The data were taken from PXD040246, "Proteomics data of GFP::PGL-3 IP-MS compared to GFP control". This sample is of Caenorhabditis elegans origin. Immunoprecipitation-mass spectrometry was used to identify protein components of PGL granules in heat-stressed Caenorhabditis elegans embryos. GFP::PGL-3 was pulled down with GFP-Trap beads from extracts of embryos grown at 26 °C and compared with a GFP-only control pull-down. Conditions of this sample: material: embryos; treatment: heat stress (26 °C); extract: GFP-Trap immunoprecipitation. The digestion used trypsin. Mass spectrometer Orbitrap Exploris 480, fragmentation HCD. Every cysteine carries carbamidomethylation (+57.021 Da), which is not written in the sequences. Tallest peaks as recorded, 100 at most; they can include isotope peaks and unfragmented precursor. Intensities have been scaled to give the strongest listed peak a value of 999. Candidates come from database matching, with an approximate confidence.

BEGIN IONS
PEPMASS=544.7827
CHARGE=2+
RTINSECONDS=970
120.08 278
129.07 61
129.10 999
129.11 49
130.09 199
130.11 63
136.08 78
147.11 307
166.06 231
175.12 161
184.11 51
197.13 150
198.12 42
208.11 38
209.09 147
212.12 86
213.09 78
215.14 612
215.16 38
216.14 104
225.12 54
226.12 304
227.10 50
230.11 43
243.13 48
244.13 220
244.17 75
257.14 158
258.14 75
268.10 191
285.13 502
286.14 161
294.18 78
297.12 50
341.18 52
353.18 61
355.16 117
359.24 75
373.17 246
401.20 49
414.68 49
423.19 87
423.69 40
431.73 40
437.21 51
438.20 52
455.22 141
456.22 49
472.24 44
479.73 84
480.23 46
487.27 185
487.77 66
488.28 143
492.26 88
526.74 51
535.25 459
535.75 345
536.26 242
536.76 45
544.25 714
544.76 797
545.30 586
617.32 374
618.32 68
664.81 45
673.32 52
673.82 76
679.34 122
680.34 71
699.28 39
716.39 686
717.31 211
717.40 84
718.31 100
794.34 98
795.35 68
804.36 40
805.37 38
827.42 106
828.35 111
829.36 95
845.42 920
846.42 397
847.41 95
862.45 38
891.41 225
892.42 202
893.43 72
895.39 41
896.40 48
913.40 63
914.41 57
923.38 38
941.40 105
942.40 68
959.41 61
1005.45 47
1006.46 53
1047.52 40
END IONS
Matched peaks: 129.11 Imm-R, 175.12 y1, 226.12 b2-H2O, 227.10 b2-NH3, 244.13 b2, 355.16 b3-H2O, 359.24 y3, 373.17 b3, 472.24 b4, 487.27 y8 2+, 487.77 y8 2+ isotope, 488.28 y4, 617.32 y5, 618.32 y5 isotope, 716.39 y6, 827.42 y7-H2O
ID: DKEVEEALR
Est. probability: 0.99
Modified residues: none | Formula: C45H77N13O18 | Precursor mass error: -0.1 ppm | Explained intensity: 18% | Backbone bonds with an ion: 7 of 8 | Taxon: Caenorhabditis elegans | Measured neutral mass: 1087.551 Da | Stretches of unproven order: A7-L8